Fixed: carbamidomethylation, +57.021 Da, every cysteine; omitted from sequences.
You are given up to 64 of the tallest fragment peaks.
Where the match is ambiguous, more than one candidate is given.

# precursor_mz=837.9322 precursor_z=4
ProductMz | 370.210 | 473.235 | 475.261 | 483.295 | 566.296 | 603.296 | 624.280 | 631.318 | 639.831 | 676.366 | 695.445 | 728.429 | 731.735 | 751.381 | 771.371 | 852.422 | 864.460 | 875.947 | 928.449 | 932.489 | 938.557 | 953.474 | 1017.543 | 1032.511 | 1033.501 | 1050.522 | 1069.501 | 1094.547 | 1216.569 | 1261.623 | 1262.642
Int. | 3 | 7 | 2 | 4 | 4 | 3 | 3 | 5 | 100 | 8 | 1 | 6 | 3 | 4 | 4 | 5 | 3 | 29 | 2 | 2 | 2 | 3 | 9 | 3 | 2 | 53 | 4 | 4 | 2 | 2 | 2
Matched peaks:
y_11^2 639.83
y_15^2 875.95
y_18^2 1017.54
y_6 676.37
y_11-NH3^2 631.32
b_10 1069.50
int PGGPWE 624.28
y_16^2 932.49
y_8 928.45
y_11-NH3 1261.62
b_11 1216.57
Best match: TKESPGGPWEFVGLLPLFDPPRHDSAETIR (fairly confident)
Elemental formula: C153H230N40O45; Theoretical neutral mass: 3347.6939 Da; Bonds covered: 8 of 29; Measured neutral mass: 3347.700 Da; Order not shown by the fragments: T1-E10, G13-L14, P16-D19, P20-R22, H23-D24, S25-R30

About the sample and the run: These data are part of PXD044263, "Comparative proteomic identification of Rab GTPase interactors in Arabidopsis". The biological material was derived from Arabidopsis thaliana. Sample conditions: strain: Col-0; material: roots; treatment: naphthyl acetic acid; dose: 5 µM; time: 3 days after treatment (17 days growth); medium: 0.3x Murashige and Skoog, 1% sucrose, liquid; extract: anti-GFP co-immunoprecipitation of crosslinked microsomes. The digest was prepared with trypsin. Instrument | Q Exactive.